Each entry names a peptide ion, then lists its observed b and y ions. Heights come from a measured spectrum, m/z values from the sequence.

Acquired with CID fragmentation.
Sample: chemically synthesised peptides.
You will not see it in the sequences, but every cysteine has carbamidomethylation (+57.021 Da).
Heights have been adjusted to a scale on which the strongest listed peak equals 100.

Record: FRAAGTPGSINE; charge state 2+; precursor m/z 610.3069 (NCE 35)
262.1034 33 y2
304.1768 6 b2
375.1874 12 y3
379.7008 3 b8++
446.2510 15 b4
462.2195 14 y4
479.7589 13 b10++
503.2725 15 b5
519.2409 10 y5
536.7727 63 y11++
604.3202 51 b6
616.2937 42 y6
701.3729 7 b7
717.3414 6 y7
758.3944 8 b8
774.3629 10 y8
845.4000 29 y9
916.4371 11 y10
958.5105 100 b10
1072.5382 5 y11

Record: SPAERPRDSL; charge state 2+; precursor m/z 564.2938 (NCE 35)
185.0921 3 b2
256.1292 2 b3
372.2116 19 y6++
385.1718 6 b4
397.7170 10 b7++
436.7329 4 y7++
455.2305 100 b8++
472.2514 6 y8++
490.2620 5 y4
498.7465 20 b9++
520.7778 4 y9++
541.2729 14 b5
587.3148 18 y5
743.4158 5 y6

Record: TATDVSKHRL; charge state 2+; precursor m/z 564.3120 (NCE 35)
173.0921 12 b2
274.1397 2 b3
288.2030 22 y2
370.2323 27 y6++
389.1667 12 b4
425.2619 63 y3
427.7458 20 y7++
478.2696 41 y8++
488.2351 15 b5
498.7647 100 b9++
553.3569 15 y4
640.3889 59 y5
703.3621 5 b7
739.4573 15 y6
840.4210 10 b8
955.5320 32 y8
996.5221 2 b9

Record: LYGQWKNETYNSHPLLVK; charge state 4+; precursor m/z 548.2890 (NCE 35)
277.1547 3 b2
535.8033 3 y9++
569.4021 2 y5
576.9738 4 y14+++
586.3271 6 y10++
619.6600 1 y15+++
638.6671 100 y16+++
693.0215 33 y17+++
707.8699 3 y12++

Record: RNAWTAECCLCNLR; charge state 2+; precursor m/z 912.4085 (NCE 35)
271.1513 5 b2
288.2030 1 y2
342.1884 8 b3
402.2459 4 y3
415.2012 2 b7++
495.2165 1 b8++
498.2146 2 y7++
528.2678 19 b4
562.2766 10 y4
575.2319 2 b9++
598.2545 4 y9++
629.3154 18 b5
631.7739 6 b10++
648.7783 4 y10++
675.3607 11 y5
700.3525 24 b6
711.7892 2 b11++
741.8180 6 y11++
768.8107 7 b12++
825.3527 13 b13++
829.3951 100 b7
835.3913 19 y6
989.4258 17 b8
995.4219 100 y7
1124.4646 21 y8
1149.4564 15 b9
1195.5017 29 y9
1262.5405 38 b10
1296.5493 37 y10
1422.5712 17 b11
1482.6287 19 y11
1536.6140 21 b12
1553.6658 21 y12
1649.6981 31 b13
1667.7087 42 y13

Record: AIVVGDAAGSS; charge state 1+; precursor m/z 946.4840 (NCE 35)
383.2653 2 b4
507.2045 2 y6
555.3137 8 b6
564.2260 12 y7
626.3508 20 b7
663.2944 13 y8
697.3879 55 b8
754.4094 45 b9
762.3629 13 y9
841.4414 100 b10
875.4469 2 y10

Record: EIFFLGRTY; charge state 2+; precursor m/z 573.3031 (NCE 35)
182.0812 7 y1
243.1339 7 b2
283.1288 8 y2
378.7056 2 y6++
390.2024 6 b3
432.2423 1 b7++
439.2299 13 y3
452.2398 14 y7++
482.7662 19 b8++
496.2514 100 y4
508.7818 2 y8++
537.2708 11 b4
609.3355 46 y5
650.3548 17 b5
707.3763 4 b6
756.4039 24 y6
863.4774 10 b7
903.4723 28 y7
964.5251 10 b8

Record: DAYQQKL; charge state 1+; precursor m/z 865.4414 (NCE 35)
260.1969 3 y2
350.1347 34 b3
388.2554 15 y3
478.1932 41 b4
516.3140 14 y4
606.2518 100 b5
679.3774 37 y5
734.3468 19 b6
750.4145 86 y6

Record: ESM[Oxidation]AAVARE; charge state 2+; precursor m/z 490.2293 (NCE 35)
148.0604 2 y1
304.1616 18 y2
364.1173 3 b3
375.1987 100 y3
382.1920 8 y7++
416.7027 92 b8++
425.7080 2 y8++
435.1544 3 b4
474.2671 61 y4
506.1915 5 b5
545.3042 24 y5
605.2599 8 b6
616.3413 17 y6
676.2971 2 b7
763.3767 3 y7
832.3982 4 b8

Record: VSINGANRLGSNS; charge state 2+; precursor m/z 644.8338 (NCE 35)
187.1077 2 b2
220.0928 4 y2
300.1918 3 b3
307.1248 4 y3
364.1463 14 y4
374.1908 2 y7++
406.7223 3 b8++
409.7094 3 y8++
414.2347 11 b4
438.2201 6 y9++
463.2643 3 b9++
471.2562 8 b5
477.2303 22 y5
491.7751 3 b10++
495.2416 11 y10++
535.2911 11 b11++
542.2933 14 b6
551.7836 37 y11++
592.3126 100 b12++
595.2996 18 y12++
633.3315 11 y6
656.3362 2 b7
747.3744 29 y7
812.4373 36 b8
818.4115 13 y8
875.4330 44 y9
925.5214 68 b9
982.5428 23 b10
989.4759 34 y10
1069.5748 17 b11
1102.5599 3 y11

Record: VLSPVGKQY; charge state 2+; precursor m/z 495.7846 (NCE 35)
182.0812 41 y1
213.1598 43 b2
297.6659 2 y5++
300.1918 43 b3
310.1397 6 y2
346.1923 15 y6++
389.7083 74 y7++
397.2445 3 b4
405.2476 21 b8++
438.2347 4 y3
446.2504 4 y8++
553.3344 2 b6
594.3246 4 y5
681.4294 10 b7
691.3774 78 y6
778.4094 100 y7
809.4880 43 b8
891.4935 2 y8

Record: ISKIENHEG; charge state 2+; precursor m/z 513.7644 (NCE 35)
201.1234 4 b2
205.0819 2 y2
293.1168 2 y5++
329.2183 5 b3
342.1408 9 y3
343.1976 3 b6++
411.7271 10 b7++
413.7063 53 y7++
442.3024 21 b4
456.1837 19 y4
457.2223 51 y8++
476.2484 100 b8++
571.3450 12 b5
585.2263 17 y5
685.3879 3 b6
698.3104 29 y6
822.4468 9 b7
826.4053 9 y7
913.4374 5 y8

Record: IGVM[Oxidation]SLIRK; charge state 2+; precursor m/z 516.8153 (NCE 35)
171.1128 5 b2
270.1812 14 b3
303.2139 23 y2
382.2284 32 y6++
416.2980 27 y3
417.2166 18 b4
431.7626 50 y7++
443.7626 23 b8++
460.2733 100 y8++
504.2487 5 b5
529.3820 14 y4
616.4141 50 y5
617.3327 27 b6
763.4495 36 y6
886.5179 18 b8
919.5394 9 y8